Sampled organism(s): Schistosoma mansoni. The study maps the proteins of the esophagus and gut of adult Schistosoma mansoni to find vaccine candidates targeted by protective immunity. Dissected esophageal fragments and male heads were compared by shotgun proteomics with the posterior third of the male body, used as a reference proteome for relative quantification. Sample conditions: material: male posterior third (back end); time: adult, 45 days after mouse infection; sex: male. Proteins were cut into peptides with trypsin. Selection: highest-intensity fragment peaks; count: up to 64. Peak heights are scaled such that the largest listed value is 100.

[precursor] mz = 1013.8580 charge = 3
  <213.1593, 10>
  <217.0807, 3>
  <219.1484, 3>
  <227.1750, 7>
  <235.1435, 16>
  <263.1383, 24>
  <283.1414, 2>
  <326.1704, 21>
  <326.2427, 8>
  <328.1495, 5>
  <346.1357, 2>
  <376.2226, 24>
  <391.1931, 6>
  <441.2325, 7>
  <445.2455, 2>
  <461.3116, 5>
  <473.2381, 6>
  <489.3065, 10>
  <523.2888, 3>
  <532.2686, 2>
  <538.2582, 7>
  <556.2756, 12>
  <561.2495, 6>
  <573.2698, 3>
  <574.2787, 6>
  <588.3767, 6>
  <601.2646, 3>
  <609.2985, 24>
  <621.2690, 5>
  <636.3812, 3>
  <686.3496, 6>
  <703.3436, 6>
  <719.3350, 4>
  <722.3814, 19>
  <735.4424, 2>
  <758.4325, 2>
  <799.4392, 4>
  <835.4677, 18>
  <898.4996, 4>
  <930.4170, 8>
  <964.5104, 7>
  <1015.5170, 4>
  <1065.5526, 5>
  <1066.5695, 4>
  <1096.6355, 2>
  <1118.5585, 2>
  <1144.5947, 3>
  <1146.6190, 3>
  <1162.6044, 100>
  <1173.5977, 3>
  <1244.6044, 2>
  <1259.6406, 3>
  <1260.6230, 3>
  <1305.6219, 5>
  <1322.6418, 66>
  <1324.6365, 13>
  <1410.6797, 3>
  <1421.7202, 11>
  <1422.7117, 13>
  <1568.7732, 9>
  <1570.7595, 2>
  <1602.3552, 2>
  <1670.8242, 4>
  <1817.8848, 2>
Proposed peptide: YVLLVFYPLDFTFVC[Carbamidomethyl]PTELIAFSER - confident, 99%
Calculated mass: 3038.5504 Da
Mass error: +0.6 ppm
Cleavages seen: 17 of 24
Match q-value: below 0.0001
Measured neutral mass: 3038.552 Da
Stretches of unproven order: Y1-V2, P8-T12, S23-R25
What each peak is: y3 391.1931 | y4 538.2582 | y5 609.2985 | y6 722.3814 | y7 835.4677 | y8 964.5104 | y9 1065.5526 | y10 1162.6044 | y11 1322.6418 | y12 1421.7202 | y13 1568.7732 | b2 263.1383 | b3 376.2226 | b4 489.3065 | b5 588.3767 | b6 735.4424 | b7 898.4996 | y10-H2O 1144.5947 | y11-NH3 1305.6219 | a2 235.1435 | a4 461.3116 | int VL 213.1593 | int SE 217.0807 | int LL 227.1750 | int PLD 326.1704 | int VLL 326.2427 | int PTE 328.1495 | int PTEL 441.2325 | int PLDF 473.2381 | int LVFY 523.2888 | y12 13C 1422.7117